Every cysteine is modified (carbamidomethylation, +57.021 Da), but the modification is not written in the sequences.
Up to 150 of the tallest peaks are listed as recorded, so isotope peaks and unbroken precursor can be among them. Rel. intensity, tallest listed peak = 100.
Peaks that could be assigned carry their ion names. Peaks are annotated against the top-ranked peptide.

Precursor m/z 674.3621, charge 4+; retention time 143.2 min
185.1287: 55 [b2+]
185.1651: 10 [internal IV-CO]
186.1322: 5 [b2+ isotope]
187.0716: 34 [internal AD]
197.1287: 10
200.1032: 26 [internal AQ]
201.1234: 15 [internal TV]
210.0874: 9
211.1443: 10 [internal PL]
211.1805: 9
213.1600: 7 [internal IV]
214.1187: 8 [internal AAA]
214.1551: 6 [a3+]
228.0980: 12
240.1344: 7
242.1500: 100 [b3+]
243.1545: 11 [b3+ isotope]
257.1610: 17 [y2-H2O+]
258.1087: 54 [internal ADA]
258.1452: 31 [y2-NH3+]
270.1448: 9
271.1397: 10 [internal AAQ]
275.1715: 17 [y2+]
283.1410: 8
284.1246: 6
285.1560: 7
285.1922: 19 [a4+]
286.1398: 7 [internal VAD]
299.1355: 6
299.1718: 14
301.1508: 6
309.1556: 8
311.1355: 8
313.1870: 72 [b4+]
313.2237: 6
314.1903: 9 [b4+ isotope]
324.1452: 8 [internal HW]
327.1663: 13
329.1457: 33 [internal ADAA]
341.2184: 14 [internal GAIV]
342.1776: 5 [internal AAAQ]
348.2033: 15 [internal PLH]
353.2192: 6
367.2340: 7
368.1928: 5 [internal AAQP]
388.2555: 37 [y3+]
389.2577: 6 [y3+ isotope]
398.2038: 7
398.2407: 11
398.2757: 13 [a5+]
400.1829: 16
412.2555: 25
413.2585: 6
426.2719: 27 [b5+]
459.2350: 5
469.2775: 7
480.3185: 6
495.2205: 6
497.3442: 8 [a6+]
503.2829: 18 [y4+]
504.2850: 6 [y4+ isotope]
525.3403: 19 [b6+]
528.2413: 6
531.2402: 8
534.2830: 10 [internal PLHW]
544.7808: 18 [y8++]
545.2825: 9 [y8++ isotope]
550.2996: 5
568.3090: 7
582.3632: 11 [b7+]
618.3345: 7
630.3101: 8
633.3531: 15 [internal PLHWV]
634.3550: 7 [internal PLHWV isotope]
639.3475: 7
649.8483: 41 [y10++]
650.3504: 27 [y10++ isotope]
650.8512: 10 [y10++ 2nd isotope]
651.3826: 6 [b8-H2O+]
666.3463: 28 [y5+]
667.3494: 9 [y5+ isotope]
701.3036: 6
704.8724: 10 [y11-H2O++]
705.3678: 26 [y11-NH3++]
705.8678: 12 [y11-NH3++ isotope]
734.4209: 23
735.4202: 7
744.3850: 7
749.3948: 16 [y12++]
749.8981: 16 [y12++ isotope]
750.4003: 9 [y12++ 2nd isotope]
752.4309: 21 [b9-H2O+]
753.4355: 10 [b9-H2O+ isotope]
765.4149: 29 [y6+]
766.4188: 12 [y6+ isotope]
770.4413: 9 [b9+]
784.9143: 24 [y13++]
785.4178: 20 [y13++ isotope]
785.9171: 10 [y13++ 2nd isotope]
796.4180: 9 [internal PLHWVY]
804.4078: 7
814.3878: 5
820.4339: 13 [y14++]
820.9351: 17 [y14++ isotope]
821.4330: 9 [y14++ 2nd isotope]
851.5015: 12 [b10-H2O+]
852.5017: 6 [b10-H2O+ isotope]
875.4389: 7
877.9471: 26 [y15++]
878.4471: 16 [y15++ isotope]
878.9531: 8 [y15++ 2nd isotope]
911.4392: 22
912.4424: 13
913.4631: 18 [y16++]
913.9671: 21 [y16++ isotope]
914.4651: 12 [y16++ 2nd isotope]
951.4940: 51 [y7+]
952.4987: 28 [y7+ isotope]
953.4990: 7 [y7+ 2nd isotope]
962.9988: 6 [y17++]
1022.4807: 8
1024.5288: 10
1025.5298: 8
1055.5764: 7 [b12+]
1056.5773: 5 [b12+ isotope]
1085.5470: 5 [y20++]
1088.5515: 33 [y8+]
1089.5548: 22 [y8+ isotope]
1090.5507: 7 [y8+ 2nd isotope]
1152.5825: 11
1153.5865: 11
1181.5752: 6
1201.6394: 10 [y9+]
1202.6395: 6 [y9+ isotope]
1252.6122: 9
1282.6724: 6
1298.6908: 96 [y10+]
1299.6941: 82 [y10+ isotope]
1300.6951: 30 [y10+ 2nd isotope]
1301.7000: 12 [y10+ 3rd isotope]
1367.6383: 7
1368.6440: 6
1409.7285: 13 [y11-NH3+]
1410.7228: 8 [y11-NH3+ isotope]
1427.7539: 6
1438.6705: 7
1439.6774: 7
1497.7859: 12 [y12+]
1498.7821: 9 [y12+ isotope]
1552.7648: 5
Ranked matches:
#1 AIGAIVGSTVADAAAQPLHWVYDLQK (99%)
Modifications: none
Calculated monoisotopic mass: 2693.4177 Da
Bonds covered: 21 of 25
Taxon: Dicentrarchus labrax
Observed mass: 2693.419 Da

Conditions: The biological source of the sample is Dicentrarchus labrax. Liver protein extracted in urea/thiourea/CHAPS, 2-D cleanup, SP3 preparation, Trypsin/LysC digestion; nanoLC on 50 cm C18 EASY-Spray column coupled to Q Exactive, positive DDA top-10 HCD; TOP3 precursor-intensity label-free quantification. Conditions of this sample: material: liver; time: 85 days of feeding. The digestion used trypsin. The instrument in this experiment was Q Exactive.